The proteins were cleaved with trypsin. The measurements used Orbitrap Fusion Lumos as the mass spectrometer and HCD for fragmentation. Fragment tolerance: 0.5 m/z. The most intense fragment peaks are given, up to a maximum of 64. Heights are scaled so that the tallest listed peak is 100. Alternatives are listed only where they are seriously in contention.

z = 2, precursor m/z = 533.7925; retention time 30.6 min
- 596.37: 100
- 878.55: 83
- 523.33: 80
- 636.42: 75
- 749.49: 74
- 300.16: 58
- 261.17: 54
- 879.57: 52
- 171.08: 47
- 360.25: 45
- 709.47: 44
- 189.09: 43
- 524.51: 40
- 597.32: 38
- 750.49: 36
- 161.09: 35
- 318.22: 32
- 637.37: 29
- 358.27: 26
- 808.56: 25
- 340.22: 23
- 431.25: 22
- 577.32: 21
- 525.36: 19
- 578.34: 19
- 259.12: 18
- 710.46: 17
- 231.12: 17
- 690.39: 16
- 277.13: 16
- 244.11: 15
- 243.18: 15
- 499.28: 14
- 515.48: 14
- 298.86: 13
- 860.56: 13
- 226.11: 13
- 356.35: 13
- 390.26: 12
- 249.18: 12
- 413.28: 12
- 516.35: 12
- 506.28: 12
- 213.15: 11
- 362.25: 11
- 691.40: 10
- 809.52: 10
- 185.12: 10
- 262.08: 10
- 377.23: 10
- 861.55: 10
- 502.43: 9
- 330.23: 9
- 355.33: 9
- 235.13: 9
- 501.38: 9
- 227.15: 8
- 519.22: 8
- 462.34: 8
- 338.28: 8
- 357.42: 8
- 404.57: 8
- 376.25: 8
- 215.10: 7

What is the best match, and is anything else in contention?
STELLYVNK [99%]

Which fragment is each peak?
{"y7": 878.55, "y4": 523.33, "y5": 636.42, "y6": 749.49, "b3-H2O": 300.16, "y2": 261.17, "y7 M+1": 879.57, "b2-H2O": 171.08, "y3": 360.25, "b2": 189.09, "y6 M+1": 750.49, "a2": 161.09, "b3": 318.22, "y5 M+1": 637.37, "b4": 431.25, "y2-H2O": 243.18, "y7-H2O": 860.56, "b4-H2O": 413.28, "y4-NH3": 506.28}